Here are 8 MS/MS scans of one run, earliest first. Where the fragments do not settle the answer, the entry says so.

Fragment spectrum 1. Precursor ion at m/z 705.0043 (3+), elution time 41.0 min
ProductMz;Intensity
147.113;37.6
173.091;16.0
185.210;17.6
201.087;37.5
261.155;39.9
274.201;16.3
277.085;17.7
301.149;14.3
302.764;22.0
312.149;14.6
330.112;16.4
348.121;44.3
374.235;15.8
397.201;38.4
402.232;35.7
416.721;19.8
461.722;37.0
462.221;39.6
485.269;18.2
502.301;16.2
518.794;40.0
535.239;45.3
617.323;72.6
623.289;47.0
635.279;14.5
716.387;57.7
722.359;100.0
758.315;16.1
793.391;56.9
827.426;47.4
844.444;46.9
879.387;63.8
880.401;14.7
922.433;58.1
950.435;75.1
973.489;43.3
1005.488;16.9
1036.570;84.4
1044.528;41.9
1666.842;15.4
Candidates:
  (+57.02)-KHNDAVAEM(+15.99)AEQVDQLNK - about even, 55%
  K(+57.02)HNDAVAEM(+15.99)AEQVDQLNK - less likely, 10%
These differ only in where the modification sits.
Ions assigned for the first candidate: 722.36: b6 | 617.32: y5 | 922.43: b8 | 716.39: y6 | 793.39: b7 | 827.43: y7-NH3 | 623.29: b5 | 844.44: y7 | 535.24: b9++ | 348.12: AEM(+15.99) internal | 973.49: y8 | 1044.53: y9 | 261.16: y2 | 462.22: b8++ isotope | 397.20: b7++ | 147.11: y1 | 201.09: AE internal | 461.72: b8++ | 485.27: y4-NH3 | 277.09: EM(+15.99) internal | 330.11: AEM(+15.99)-H2O internal | 502.30: y4 | 173.09: AE-CO internal | 374.24: y3 | 312.15: b5++ | 635.28: b11++

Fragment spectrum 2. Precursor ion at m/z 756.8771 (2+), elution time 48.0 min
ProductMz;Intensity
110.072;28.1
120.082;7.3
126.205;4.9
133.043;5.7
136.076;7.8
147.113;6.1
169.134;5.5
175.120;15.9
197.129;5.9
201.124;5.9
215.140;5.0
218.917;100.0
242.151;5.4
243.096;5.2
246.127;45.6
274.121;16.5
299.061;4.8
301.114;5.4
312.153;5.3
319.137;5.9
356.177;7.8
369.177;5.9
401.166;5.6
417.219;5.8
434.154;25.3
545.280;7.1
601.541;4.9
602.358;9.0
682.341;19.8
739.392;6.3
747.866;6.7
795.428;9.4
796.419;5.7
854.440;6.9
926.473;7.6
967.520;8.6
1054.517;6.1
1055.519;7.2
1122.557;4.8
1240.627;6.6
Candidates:
  ESLQQMLHQNQR selected as M+1 - almost certain, 99%
Ions assigned: 110.07: H immonium | 682.34: y5 | 175.12: y1 | 795.43: y6 | 926.47: y7 | 1055.52: y8 isotope | 545.28: y4 | 747.87: precursor-NH3++ | 1054.52: y8 | 417.22: y3 | 312.15: b3-H2O

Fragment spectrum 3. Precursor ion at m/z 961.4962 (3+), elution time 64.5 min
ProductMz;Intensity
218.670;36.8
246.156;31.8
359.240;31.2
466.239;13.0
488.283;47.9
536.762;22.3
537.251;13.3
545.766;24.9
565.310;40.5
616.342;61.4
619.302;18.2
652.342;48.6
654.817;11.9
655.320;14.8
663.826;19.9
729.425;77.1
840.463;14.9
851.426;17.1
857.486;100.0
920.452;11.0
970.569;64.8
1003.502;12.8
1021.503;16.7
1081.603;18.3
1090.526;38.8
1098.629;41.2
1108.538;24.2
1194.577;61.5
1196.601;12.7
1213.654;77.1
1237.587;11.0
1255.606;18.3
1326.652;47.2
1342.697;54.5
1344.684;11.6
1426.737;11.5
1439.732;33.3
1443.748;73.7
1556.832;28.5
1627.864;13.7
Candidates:
  AAVSHVSPNGTSFALTEDQLQLQELAR - almost certain, 99%
Ions assigned: 857.49: y7 | 729.43: y6 | 1213.65: y10 | 1443.75: y12 | 970.57: y8 | 616.34: y5 | 1342.70: y11 | 652.34: b7 | 488.28: y4 | 1326.65: b14 | 1098.63: y9 | 565.31: b6 | 1090.53: b12-H2O | 1439.73: b15 | 246.16: y2 | 359.24: y3 | 1556.83: y13 | 545.77: b12-H2O++ | 1108.54: b12 | 663.83: b14++ | 1081.60: y9-NH3 | 1255.61: b13 | 619.30: b13-H2O++ | 1021.50: b11 | 840.46: y7-NH3 | 655.32: b14-H2O++ isotope | 1627.86: y14 | 466.24: b5 | 1003.50: b11-H2O | 654.82: b14-H2O++ | 920.45: b10 | 1237.59: b13-H2O

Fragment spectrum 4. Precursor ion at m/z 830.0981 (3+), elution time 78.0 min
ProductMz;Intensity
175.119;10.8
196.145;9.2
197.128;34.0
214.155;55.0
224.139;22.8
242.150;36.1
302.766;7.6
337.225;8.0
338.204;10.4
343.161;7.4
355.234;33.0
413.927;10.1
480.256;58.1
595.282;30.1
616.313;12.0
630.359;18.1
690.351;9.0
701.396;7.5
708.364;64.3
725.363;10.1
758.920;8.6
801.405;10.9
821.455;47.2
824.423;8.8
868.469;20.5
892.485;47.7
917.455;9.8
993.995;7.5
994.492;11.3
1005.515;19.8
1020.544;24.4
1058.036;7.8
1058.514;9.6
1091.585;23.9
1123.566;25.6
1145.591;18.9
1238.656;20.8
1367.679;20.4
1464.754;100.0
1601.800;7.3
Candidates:
  QLLQQFQHPEFAQAIIDFASR selected as M+1 - almost certain, 99%
Ions assigned: 1464.75: y13 | 708.36: y6 | 480.26: y4 | 214.16: a2 | 892.49: y8 | 821.46: y7 | 242.15: b2 | 355.23: b3 | 595.28: y5 | 1123.57: y19++ | 1020.54: y9 | 1091.59: y10 | 224.14: b2-H2O | 1238.66: y11 | 868.47: b7-H2O | 1367.68: y12 | 1005.52: b8-H2O | 616.31: b10-H2O++ | 994.49: y17-NH3++ | 801.41: y14++ | 175.12: y1 | 338.20: b3-NH3 | 725.36: b12-H2O++ | 1058.51: y18-NH3++ | 690.35: y6-H2O | 337.23: b3-H2O | 1058.04: y18-H2O++ | 994.00: y17-H2O++ | 1601.80: y14

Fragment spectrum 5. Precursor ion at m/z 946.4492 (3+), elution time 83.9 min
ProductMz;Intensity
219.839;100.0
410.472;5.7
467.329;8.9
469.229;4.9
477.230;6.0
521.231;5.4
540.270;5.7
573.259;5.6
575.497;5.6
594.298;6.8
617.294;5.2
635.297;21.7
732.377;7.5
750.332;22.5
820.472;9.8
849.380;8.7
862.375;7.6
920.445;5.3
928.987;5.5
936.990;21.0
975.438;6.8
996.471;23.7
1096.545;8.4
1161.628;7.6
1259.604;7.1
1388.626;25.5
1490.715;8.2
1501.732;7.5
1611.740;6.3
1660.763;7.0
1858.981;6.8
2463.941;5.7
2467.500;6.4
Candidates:
  MPSGVFDQLTSLVDYNAFVDGTDNTK selected as M+3 - highly likely, 90%
Ions assigned: 996.47: y9 | 750.33: y7 | 635.30: y6 | 1490.72: b14 | 862.38: b8 | 1259.60: b12-NH3 | 477.23: y4 | 617.29: y6-H2O

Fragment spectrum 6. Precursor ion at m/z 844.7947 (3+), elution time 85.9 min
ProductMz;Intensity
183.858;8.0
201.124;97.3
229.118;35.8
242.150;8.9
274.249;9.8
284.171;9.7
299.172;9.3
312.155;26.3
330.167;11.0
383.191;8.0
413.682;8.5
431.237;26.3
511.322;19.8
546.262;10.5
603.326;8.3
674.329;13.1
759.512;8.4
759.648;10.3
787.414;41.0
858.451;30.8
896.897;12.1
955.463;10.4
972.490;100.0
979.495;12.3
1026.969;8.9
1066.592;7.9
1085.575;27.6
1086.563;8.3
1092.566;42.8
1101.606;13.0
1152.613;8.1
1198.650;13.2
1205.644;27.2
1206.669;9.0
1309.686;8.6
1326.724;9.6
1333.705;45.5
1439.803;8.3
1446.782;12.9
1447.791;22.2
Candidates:
  DLTAEQLAHLLQLINAIQDFHK selected as M+1 - almost certain, 99%
Ions assigned: 972.49: y8 | 201.12: a2 | 1333.71: b12 | 1092.57: b10 | 787.41: y6 | 229.12: b2 | 858.45: y7 | 1085.58: y9 | 1205.64: b11 | 312.16: b3-H2O | 431.24: y3 | 1447.79: b13 isotope | 1198.65: y10 | 674.33: y5 | 1101.61: y19++ | 1446.78: b13 | 979.50: b9 | 330.17: b3 | 546.26: y4 | 955.46: y8-NH3 | 284.17: y2 | 1326.72: y11 | 299.17: INA internal | 242.15: QL internal | 1309.69: y11-NH3 | 1439.80: y12 | 603.33: b11++ | 383.19: b4-H2O

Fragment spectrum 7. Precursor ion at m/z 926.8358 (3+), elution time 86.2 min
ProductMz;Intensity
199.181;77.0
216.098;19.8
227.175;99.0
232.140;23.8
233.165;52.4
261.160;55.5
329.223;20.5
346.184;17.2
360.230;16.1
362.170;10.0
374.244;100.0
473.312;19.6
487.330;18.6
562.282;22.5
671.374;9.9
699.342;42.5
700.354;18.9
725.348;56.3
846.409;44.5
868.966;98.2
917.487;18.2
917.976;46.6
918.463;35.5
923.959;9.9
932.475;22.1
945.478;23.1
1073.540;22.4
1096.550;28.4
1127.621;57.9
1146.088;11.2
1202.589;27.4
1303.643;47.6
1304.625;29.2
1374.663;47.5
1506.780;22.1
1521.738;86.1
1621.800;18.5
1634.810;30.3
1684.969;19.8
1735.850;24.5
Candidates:
  ILFLVTNLQTLFATEQVFHNETAK selected as M+1 - almost certain, 99%
Ions assigned: 374.24: b3 | 227.18: b2 | 1521.74: y13 | 199.18: a2 | 261.16: LF internal | 233.17: LF-CO internal | 1303.64: y11 | 1374.66: y12 | 846.41: y7 | 699.34: y6 | 1634.81: y14 | 1096.55: y19++ | 1202.59: y10 | 1735.85: y15 | 945.48: y8 | 562.28: y5 | 1073.54: y9 | 932.48: y16++ | 216.10: TN internal | 473.31: LFLV internal | 487.33: b4 | 360.23: FLV internal | 1146.09: y20++ | 923.96: y16-NH3++

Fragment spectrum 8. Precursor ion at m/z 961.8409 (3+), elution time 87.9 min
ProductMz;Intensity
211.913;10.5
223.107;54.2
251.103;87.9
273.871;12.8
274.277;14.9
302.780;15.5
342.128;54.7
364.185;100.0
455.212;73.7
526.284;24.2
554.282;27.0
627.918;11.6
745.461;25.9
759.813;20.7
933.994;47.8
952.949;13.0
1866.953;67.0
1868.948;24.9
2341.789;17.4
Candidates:
  SYIVPEDLVPMVQDVVDTHPGLAFLK selected as M+1 - about even, 60%
Ions assigned: 364.19: b3 | 251.10: b2 | 455.21: PEDL internal | 342.13: PED internal | 223.11: a2 | 933.99: y17++ | 554.28: PEDLV internal | 745.46: y7

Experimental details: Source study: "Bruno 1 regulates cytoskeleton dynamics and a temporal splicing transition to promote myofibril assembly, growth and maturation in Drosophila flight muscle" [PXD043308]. Derived from Drosophila melanogaster. Experimental condition: material: flight muscle. Proteins were proteolysed with trypsin. Peptides were fragmented with HCD and the spectra were recorded on Q Exactive HF.